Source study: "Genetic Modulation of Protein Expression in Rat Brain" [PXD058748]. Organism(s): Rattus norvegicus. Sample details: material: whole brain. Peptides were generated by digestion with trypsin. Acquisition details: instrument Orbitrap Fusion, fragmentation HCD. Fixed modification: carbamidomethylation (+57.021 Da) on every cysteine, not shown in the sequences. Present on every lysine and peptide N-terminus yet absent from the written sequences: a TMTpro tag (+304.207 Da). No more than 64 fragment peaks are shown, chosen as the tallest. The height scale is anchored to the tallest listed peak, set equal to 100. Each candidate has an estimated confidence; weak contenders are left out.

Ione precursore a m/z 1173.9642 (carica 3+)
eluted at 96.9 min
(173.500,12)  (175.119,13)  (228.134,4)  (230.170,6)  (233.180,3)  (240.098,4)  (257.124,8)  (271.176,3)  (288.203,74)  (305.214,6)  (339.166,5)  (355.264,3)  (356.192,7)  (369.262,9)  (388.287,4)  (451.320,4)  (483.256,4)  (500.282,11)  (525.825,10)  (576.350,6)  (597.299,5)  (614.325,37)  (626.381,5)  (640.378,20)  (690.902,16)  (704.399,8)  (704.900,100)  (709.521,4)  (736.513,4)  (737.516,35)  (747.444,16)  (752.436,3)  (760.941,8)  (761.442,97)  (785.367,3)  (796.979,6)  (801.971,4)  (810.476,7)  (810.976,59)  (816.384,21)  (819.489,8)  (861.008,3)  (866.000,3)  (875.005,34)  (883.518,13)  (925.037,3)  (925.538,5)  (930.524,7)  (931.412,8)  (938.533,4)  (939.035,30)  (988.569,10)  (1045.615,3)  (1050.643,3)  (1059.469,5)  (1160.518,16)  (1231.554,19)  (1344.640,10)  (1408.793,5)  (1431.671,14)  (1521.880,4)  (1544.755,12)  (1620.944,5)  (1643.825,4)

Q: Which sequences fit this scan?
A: {"KPSETQELVQQVLSLATQDSDNPDLR": "near certain"}

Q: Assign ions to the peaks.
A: y1 175.119, VQ internal 228.134, QQ internal 257.124, y2-NH3 271.176, y2 288.203, tag ion 305.214, VQQ internal 356.192, b1++ 369.262, y4-NH3 483.256, y4 500.282, b4++ 525.825, b5++ 576.350, y5-NH3 597.299, y5 614.325, b6++ 640.378, b7++ 704.900, a1 709.521, b1 737.516, b8-H2O++ 752.436, b8++ 761.442, b9-H2O++ 801.971, b9++ 810.976, y7 816.384, b10-H2O++ 866.000, b10++ 875.005, b11-NH3++ 930.524, y8 931.412, b11++ 939.035, b12++ 988.569, b4 1050.643, y9 1059.469, y10 1160.518, y11 1231.554, y12 1344.640, b7 1408.793, y13 1431.671, b8 1521.880, y14 1544.755, b9 1620.944, y15 1643.825

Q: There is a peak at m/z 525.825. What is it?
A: m/z 525.825 is b4++: the first 4 residues (KPSE), charge 2+.

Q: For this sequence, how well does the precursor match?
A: Calc. m/z 1173.9644, error -0.2 ppm.